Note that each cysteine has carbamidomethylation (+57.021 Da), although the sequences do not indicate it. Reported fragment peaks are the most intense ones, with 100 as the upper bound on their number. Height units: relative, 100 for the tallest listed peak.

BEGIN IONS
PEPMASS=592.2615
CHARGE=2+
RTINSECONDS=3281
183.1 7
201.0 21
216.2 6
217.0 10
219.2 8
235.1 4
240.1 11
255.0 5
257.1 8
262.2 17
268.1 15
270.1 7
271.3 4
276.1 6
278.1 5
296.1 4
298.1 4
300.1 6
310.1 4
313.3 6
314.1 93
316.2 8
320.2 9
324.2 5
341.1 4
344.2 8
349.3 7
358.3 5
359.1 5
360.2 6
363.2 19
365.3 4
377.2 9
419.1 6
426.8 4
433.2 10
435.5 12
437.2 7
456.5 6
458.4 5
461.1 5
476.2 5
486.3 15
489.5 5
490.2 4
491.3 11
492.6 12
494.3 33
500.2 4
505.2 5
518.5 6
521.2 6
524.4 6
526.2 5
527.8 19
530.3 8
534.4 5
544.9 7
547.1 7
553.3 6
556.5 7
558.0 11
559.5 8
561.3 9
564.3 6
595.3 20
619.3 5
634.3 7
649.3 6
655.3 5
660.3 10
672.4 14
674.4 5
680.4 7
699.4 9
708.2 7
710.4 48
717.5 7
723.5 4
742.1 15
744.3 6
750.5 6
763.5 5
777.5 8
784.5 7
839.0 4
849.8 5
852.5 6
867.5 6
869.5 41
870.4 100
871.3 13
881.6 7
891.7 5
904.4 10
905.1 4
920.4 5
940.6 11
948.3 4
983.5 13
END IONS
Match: EAICDTMTSR (confidence 99%)
PTMs: only the fixed ones
Monoisotopic mass: 1182.5009 Da
Mass error: +6.4 ppm
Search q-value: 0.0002
Measured neutral mass: 1182.508 Da
Assignments: [(262.2, "y2"), (363.2, "y3"), (494.3, "y4"), (595.3, "y5"), (710.4, "y6"), (870.4, "y7"), (983.5, "y8"), (527.8, "y9(2+)"), (201.0, "b2"), (314.1, "b3"), (476.2, "y4-18"), (183.1, "b2-18"), (296.1, "b3-18"), (672.4, "b6-18"), (904.4, "b8-18"), (561.3, "a5"), (871.3, "y7 isotope")]

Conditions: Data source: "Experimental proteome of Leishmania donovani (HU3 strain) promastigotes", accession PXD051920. Species sampled: Leishmania donovani. Sample conditions: strain: HU3; material: promastigote cells; time: mid-logarithmic growth phase; medium: RPMI with 10% fetal bovine serum and hemin. The protease used was trypsin. Which instrument? LTQ Orbitrap Velos. Fragment tolerance: 0.5 m/z.